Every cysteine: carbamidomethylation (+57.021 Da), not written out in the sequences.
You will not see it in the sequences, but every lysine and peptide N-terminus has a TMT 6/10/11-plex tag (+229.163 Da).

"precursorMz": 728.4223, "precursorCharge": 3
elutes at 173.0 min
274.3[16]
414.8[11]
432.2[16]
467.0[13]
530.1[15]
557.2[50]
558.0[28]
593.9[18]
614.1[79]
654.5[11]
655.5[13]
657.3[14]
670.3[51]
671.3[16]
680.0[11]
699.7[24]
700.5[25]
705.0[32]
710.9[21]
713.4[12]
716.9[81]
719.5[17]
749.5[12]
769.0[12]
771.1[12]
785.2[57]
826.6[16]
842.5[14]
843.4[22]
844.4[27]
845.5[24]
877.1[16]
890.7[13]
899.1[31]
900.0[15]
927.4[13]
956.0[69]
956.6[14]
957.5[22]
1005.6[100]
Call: IQEDLVEGLLQTDLLVR
Assignment confidence: 90%
Molecular formula: C94[13C]4H168N23[15N]O31 | Share of listed intensity explained: 42% | Cleavages seen: 8 of 16 | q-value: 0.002 | Source protein: RNA polymerase II-associated protein 1 (PAPYR_1749, A0ABQ8UR95) | Neutral mass: 2182.245 Da
Peak assignments: 274.3 (y2+), 557.2 (b8++), 614.1 (b9++), 670.3 (b10++), 785.2 (b12++), 826.6 (y7-H2O+), 842.5 (b13++), 844.4 (y7+), 899.1 (b14++), 927.4 (b6+), 956.0 (b15++), 957.5 (y8+)

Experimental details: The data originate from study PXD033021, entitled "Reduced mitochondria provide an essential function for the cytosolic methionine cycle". Source organism: Paratrimastix pyriformis. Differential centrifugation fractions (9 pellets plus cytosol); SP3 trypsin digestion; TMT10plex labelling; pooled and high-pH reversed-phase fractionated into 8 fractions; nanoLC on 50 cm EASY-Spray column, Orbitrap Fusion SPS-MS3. Recorded for this sample: material: cells; tmt channels: differential centrifugation subcellular fractions (LOPIT). The proteins underwent trypsin digestion. The spectra come from Orbitrap Fusion, and fragmentation was by CID. Fragment m/z values are accurate only to about 0.5.